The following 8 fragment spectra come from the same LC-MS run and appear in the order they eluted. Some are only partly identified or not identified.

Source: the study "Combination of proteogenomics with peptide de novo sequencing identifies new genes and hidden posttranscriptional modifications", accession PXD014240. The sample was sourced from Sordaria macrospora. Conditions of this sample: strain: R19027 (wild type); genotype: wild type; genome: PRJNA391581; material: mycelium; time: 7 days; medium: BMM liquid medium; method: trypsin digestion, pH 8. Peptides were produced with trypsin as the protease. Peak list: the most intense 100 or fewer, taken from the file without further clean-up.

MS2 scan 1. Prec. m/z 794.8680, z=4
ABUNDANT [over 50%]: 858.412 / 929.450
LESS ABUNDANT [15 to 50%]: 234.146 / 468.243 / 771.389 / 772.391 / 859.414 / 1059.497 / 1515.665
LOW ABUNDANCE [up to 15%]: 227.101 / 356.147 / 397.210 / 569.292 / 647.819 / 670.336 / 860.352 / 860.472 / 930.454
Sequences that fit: no peptide assigned

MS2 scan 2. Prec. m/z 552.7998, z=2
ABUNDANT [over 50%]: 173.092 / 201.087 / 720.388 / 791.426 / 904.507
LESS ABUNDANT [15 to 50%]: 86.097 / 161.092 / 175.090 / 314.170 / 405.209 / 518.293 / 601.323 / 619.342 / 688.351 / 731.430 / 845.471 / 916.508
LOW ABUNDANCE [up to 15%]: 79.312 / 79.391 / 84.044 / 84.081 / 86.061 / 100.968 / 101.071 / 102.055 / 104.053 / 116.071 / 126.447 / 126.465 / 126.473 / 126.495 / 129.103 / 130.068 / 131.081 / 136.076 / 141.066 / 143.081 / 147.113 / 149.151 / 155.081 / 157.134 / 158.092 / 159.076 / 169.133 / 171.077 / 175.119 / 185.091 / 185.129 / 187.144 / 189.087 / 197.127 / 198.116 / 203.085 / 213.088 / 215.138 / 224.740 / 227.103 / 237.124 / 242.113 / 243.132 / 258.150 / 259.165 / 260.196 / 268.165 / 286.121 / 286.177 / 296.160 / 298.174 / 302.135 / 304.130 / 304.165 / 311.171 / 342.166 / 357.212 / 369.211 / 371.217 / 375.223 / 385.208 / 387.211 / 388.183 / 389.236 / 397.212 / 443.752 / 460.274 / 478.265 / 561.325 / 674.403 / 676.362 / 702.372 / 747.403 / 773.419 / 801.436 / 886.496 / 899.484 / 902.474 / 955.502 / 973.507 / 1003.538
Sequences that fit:
- AELATTITER	0.99
Assignments:
84.044  E-H2O immonium
86.097  L/I immonium
102.055  E immonium
157.134  LA-CO internal
158.092  y1-NH3
173.092  a2
175.119  y1
185.129  LA internal
187.144  TI-CO internal
197.127  TI-H2O internal
201.087  b2
215.138  TI internal
243.132  EL internal
286.177  a3
296.160  b3-H2O
304.165  y2
314.170  b3
357.212  a4
385.208  b4
387.211  y7-H2O 2+
388.183  y3-NH3
405.209  y3
443.752  y8-H2O 2+
518.293  y4
619.342  y5
702.372  y6-H2O
720.388  y6
773.419  y7-H2O
791.426  y7
801.436  b8
886.496  y8-H2O
904.507  y8
Probably mixed in: TSANGLTAELK, 2+, precursor 552.80. Ions: y1 147.113, b2 189.087, y2 260.196, y4 460.274, y5 561.325, y6 674.403, y7 731.430, y8 845.471, y9 916.508, y10 1003.538

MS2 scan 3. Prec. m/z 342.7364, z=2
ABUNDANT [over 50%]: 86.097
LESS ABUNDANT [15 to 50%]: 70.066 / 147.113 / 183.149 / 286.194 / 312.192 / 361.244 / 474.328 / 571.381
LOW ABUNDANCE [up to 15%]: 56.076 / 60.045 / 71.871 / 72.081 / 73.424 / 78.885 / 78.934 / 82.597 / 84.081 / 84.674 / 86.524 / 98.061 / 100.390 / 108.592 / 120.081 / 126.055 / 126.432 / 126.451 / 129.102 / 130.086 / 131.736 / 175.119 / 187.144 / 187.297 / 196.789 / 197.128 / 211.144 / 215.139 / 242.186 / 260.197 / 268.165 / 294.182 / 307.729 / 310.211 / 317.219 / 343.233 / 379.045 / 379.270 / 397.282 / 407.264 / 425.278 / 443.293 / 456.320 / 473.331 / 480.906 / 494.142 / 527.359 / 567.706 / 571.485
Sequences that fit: unknown

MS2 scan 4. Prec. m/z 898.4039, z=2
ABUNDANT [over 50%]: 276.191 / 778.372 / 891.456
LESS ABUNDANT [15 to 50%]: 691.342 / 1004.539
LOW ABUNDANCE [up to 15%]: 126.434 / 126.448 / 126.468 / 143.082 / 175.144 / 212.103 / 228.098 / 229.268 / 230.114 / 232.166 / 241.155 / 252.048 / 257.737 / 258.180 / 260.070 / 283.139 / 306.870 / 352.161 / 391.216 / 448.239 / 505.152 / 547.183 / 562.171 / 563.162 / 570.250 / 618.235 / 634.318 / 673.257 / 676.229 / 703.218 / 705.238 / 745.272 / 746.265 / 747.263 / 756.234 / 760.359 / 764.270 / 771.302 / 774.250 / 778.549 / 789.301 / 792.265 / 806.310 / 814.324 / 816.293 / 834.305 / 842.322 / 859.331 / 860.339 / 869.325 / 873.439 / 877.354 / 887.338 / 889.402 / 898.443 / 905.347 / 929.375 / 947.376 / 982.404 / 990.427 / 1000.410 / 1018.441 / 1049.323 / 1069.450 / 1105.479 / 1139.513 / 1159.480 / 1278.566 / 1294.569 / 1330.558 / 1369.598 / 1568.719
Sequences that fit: no confident match

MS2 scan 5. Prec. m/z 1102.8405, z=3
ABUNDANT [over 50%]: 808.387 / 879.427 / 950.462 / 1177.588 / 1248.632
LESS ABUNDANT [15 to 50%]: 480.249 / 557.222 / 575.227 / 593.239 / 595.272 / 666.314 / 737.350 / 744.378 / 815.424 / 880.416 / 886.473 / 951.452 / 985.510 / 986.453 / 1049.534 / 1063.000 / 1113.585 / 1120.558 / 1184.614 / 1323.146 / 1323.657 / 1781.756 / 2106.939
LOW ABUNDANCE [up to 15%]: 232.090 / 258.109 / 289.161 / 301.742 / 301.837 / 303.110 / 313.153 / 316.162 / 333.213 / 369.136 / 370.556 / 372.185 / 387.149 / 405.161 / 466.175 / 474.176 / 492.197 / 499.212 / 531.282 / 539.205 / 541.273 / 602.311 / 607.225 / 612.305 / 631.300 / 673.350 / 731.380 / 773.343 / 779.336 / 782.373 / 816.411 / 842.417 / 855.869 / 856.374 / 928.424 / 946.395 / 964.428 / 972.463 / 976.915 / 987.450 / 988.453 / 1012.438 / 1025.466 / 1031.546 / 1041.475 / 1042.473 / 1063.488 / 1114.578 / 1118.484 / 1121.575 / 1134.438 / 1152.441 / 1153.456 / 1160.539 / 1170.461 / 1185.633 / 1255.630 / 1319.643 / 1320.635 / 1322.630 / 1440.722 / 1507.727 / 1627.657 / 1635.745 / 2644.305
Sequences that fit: no reliable match

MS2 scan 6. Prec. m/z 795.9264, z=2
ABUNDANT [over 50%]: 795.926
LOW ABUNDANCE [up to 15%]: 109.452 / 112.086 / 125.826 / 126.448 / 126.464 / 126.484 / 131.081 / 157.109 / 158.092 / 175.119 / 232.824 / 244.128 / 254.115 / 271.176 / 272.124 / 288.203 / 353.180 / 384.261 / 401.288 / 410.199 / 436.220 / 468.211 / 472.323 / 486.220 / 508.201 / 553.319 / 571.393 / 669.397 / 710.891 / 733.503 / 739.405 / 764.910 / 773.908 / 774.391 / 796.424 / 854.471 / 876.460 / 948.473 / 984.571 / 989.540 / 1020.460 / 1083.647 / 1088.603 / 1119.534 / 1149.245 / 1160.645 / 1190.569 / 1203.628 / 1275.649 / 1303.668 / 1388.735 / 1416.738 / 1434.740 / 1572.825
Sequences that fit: unknown

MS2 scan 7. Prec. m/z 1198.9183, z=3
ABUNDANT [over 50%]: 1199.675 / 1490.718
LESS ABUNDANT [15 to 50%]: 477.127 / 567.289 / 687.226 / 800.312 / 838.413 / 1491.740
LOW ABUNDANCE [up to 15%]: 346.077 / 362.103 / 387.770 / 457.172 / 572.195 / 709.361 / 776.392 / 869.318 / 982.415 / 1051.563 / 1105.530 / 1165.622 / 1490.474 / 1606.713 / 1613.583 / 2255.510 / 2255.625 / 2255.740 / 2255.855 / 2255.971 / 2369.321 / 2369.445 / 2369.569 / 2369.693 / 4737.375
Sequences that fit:
- (-17.03)-QVMDDDLSIVVMPAHELLDPNNDLVEAAPHSAR	0.90
Assignments:
457.172  b4
477.127  MDDD internal
567.289  y5
572.195  b5
687.226  b6
709.361  y7
800.312  b7
838.413  y8
869.318  b8-H2O
982.415  b9-H2O
1490.718  y14

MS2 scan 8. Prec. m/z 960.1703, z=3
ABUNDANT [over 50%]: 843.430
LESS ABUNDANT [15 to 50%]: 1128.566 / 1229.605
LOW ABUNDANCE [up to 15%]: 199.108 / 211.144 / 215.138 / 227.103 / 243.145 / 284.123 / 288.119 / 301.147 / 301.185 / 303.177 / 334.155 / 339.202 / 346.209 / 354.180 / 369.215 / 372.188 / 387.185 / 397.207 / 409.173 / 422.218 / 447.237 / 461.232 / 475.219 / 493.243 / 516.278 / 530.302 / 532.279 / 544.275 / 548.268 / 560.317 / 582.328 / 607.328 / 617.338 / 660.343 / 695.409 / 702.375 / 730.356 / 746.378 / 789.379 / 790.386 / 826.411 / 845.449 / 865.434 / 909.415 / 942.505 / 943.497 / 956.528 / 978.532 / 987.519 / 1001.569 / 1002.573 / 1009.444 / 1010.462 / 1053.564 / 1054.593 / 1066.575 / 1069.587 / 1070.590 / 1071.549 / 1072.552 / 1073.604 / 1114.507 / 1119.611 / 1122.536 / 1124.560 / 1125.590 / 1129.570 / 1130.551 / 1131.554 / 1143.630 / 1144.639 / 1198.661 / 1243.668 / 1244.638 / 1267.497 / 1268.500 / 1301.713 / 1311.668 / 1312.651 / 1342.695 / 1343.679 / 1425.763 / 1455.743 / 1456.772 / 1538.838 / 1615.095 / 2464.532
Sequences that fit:
- ADPLHLASSLLSLSTELNNLEQTQQR	0.85
Assignments:
284.123  b3
303.177  y2
397.207  b4
532.279  y4
660.343  y5
789.379  y6
790.386  y6 isotope
987.519  b10-H2O
1130.551  y9
1131.554  y9 isotope
1343.679  b25-H2O 2+